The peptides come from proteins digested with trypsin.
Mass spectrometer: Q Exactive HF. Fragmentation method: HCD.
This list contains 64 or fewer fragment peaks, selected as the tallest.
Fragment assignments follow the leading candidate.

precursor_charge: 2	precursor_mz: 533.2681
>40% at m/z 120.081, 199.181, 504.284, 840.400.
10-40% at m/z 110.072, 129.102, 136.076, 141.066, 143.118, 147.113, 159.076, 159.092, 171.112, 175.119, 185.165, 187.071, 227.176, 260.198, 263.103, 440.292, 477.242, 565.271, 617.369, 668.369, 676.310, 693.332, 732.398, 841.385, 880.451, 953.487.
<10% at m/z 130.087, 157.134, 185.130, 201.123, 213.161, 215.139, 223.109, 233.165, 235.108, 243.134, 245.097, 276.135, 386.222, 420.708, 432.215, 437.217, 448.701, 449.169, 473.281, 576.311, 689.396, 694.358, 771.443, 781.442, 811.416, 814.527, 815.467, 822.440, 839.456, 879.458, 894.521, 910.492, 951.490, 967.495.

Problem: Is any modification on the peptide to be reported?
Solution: Yes, the peptide carries oxidation on M7.

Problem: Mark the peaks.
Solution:
  147.113 y1 +K
  260.198 y2 +I
  504.284 y4 +PM[Oxidation]
  617.369 y5 +I
  732.398 y6 +D
  879.458 y7 +F
  187.071 b2 +AD
  449.169 b4 +FD
  129.102 y1-H2O
  130.087 y1-NH3
  815.467 y7-CH4SO
  159.076 a2
  120.081 immonium F

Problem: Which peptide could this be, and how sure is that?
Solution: ADFDIPM[Oxidation]IK
Posterior probability: 99%
Runners-up: none found
Probably co-isolated: LLFQQFDR/2 at m/z 533.79, with y1 175.119, b2 227.176, y3 437.217, y4 565.271, y5 693.332, y6 840.400, y7 953.487